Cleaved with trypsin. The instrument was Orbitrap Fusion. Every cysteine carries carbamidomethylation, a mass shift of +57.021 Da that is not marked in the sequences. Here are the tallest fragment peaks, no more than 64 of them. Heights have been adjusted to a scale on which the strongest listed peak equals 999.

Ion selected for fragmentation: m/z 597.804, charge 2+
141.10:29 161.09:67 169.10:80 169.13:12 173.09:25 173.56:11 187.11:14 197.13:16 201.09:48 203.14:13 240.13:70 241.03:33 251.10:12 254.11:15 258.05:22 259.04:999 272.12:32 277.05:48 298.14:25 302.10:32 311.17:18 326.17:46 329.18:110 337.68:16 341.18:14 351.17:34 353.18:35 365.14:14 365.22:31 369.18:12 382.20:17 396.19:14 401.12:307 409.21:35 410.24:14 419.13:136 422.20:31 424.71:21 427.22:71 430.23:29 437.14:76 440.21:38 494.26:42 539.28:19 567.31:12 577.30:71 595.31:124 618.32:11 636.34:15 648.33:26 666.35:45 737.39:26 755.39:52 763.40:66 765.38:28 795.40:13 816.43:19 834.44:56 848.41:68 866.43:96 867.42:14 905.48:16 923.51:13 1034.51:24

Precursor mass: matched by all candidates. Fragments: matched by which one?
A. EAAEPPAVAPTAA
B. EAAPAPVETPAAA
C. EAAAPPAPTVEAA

Candidate B.

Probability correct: 0.99
Annotation: 161.09 -> y2, 173.09 -> a2, 201.09 -> b2, 240.13 -> internal AAP, 254.11 -> b3-H2O, 272.12 -> b3, 311.17 -> y4-H2O, 326.17 -> internal PVE, 329.18 -> y4, 341.18 -> a4, 351.17 -> b4-H2O, 365.22 -> internal PAPV, 369.18 -> b4, 422.20 -> b5-H2O, 427.22 -> internal PVET, 430.23 -> y5, 440.21 -> b5, 494.26 -> internal PAPVE, 595.31 -> internal PAPVET, 618.32 -> b7-H2O, 636.34 -> b7, 737.39 -> y8-H2O, 755.39 -> y8, 765.38 -> b8, 848.41 -> b9-H2O, 866.43 -> b9, 905.48 -> y10-H2O, 1034.51 -> b11